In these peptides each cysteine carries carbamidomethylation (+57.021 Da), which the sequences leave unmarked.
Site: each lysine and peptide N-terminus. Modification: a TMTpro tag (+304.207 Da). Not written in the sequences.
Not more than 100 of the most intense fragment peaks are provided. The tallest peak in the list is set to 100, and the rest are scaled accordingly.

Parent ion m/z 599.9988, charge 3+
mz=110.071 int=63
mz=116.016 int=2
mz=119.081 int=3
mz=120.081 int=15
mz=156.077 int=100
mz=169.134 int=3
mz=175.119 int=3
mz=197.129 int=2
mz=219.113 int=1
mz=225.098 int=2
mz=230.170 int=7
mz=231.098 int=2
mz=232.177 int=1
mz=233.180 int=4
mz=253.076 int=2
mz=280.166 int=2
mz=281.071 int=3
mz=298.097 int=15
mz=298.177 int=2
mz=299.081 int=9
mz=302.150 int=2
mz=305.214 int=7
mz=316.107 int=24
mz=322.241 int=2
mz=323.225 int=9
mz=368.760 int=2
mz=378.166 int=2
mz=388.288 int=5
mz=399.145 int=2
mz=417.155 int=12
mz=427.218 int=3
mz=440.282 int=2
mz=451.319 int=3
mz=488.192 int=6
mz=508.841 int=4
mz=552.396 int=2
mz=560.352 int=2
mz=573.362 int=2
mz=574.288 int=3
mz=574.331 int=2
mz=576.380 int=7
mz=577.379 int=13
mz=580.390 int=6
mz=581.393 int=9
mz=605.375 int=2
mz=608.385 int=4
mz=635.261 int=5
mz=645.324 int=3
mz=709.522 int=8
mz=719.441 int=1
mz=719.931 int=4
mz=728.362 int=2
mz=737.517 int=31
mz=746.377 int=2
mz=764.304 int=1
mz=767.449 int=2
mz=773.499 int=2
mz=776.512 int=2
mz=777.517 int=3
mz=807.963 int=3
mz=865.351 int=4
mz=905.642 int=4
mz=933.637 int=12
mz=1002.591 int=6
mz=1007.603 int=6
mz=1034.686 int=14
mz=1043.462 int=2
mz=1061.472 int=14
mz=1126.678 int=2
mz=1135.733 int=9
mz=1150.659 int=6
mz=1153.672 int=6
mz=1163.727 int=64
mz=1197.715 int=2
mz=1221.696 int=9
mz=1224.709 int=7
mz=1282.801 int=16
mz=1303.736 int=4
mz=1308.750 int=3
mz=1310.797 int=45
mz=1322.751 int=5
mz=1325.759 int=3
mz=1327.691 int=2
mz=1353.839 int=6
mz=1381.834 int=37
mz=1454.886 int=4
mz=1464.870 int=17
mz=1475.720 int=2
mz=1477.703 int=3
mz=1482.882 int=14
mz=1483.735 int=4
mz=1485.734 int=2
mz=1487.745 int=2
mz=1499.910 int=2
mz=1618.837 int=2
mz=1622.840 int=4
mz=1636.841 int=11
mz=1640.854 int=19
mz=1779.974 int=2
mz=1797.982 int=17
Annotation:
156.077 → y1 +H
316.107 → y2 +C
417.155 → y3 +T
488.192 → y4 +A
635.261 → y5 +F
764.304 → y6 +E
865.351 → y7 +T
1061.472 → y9 +PV
737.517 → b1 +K
933.637 → b3 +PV
1034.686 → b4 +T
1163.727 → b5 +E
1310.797 → b6 +F
1381.834 → b7 +A
1482.882 → b8 +T
298.097 → y2-H2O
399.145 → y3-H2O
1043.462 → y9-H2O
508.841 → b4-H2O^2
573.362 → b5-H2O^2
1464.870 → b8-H2O
709.522 → a1
905.642 → a3
1135.733 → a5
1282.801 → a6
1353.839 → a7
1454.886 → a8
1797.982 → prec
169.134 → int(PV-CO)
197.129 → int(PV)
219.113 → int(FA)
231.098 → int(TE)
280.166 → int(PVT-H2O)
298.177 → int(PVT)
378.166 → int(TEF)
427.218 → int(PVTE)
574.288 → int(PVTEF)
645.324 → int(PVTEFA)
110.071 → imm H
120.081 → imm F
305.214 → cleaved tag
Call: KPVTEFATCH [firm]
Modified residues: only the fixed ones
Molecular formula: C68[13C]14H130N16[15N]4O22S
Calculated mass: 1796.9740 Da
Matched intensity: 71%
Cleavages seen: 8 of 9
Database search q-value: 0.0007
Termini: one end was not made by the enzyme

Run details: Organism of origin: Rattus norvegicus. Enzyme: trypsin. Measured on Q Exactive HF.